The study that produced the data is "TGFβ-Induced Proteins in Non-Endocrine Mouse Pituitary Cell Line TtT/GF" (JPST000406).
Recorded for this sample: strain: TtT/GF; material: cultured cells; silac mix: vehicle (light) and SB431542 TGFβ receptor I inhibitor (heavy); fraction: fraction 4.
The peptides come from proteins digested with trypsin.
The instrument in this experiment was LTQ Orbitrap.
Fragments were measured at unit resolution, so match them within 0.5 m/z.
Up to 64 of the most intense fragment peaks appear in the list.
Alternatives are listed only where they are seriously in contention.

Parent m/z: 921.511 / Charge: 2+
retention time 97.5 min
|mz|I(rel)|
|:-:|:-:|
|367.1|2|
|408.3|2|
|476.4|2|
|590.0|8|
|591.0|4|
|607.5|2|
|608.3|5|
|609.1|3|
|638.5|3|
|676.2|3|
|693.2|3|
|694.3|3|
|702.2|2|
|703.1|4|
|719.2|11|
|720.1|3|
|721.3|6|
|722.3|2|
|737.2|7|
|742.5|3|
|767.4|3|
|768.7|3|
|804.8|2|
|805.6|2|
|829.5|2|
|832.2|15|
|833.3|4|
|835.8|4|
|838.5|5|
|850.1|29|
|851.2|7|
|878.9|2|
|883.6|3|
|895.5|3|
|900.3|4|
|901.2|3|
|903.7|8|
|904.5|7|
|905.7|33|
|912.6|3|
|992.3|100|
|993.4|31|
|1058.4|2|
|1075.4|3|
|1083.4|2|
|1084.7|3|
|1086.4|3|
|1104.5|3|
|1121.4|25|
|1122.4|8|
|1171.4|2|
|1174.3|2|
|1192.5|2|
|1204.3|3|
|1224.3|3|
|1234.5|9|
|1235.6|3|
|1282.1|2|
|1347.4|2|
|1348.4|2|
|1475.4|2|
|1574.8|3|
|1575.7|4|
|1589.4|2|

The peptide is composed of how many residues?
Number of residues: 17.

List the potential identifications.
LSFFLLEPGAETGLVSR[Label:13C(6)]
Est. probability: 0.99

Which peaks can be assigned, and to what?
y3 = 367.1 | b5 = 608.3 | a6 = 693.2 | b6 = 721.3 | b6 13C = 722.3 | y7 = 767.4 | b7-H2O = 832.2 | b7-H2O 13C = 833.3 | y8 = 838.5 | b7 = 850.1 | b7 13C = 851.2 | y9 = 895.5 | y10 = 992.3 | y10 13C = 993.4 | b10 = 1075.4 | y11-NH3 = 1104.5 | y11 = 1121.4 | y11 13C = 1122.4 | b11 = 1204.3 | y12 = 1234.5 | y12 13C = 1235.6 | b15 = 1574.8

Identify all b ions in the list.
b5, b6, b7, b10, b11 and b15.

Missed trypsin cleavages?
Missed cleavages: none.

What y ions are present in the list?
y3, y7, y8, y9, y10, y11 and y12.